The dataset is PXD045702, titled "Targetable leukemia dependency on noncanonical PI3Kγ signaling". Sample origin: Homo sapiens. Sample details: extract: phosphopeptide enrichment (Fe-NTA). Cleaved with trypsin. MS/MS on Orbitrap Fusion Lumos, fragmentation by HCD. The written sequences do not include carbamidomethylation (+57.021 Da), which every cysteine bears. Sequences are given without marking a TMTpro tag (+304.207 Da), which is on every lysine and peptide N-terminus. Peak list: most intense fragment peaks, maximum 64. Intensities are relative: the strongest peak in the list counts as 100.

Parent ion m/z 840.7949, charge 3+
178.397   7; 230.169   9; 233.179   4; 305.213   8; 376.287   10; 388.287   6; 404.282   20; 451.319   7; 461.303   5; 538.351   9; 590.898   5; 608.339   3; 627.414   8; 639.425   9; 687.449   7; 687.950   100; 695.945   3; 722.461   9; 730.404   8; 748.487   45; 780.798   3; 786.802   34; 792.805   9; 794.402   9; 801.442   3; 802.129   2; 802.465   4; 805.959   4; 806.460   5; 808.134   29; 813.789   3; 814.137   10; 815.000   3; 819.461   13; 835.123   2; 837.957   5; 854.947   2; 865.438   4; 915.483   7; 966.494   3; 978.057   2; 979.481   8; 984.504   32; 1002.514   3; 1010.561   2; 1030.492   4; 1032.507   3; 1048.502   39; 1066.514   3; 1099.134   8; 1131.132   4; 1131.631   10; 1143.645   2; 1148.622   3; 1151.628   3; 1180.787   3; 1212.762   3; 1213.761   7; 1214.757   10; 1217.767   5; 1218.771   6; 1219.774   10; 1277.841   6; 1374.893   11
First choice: VGM(ox)ADANS(ph)PPKPLSK - 0.99
Mods: oxidation on M3 and phosphorylation on S8 | Elemental formula: C89[13C]21H186N21[15N]6O34PS | Precursor error: -0.5 ppm | Share of listed intensity explained: 62% | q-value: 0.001 | Protein match: DNA (cytosine-5)-methyltransferase 1 (DNMT1, P26358) | Residues whose order the peaks leave open: A4-D5, P12-L13
Labelled peaks:
m/z 687.950: y7++
m/z 748.487: y4+
m/z 1048.502: b8-H3PO4+
m/z 808.134: p-H3PO4+++
m/z 404.282: b1+
m/z 819.461: y9-H2O++
m/z 1374.893: y7+
m/z 376.287: a1+
m/z 639.425: y6++
m/z 538.351: y2+
m/z 722.461: y8-H3PO4++
m/z 794.402: b5+
m/z 305.213: intact tag
m/z 730.404: b5-CH4SO+
m/z 627.414: internal PPK
m/z 979.481: b7+
m/z 451.319: y1+
m/z 915.483: b7-CH4SO+
m/z 1277.841: y6+
m/z 837.957: b11-H3PO4++
m/z 461.303: b2+
m/z 590.898: y5++
m/z 865.438: b6+
m/z 815.000: y10-H3PO4++
m/z 801.442: b6-CH4SO+
m/z 608.339: b3+
m/z 1180.787: y5+
m/z 835.123: p-NH3+++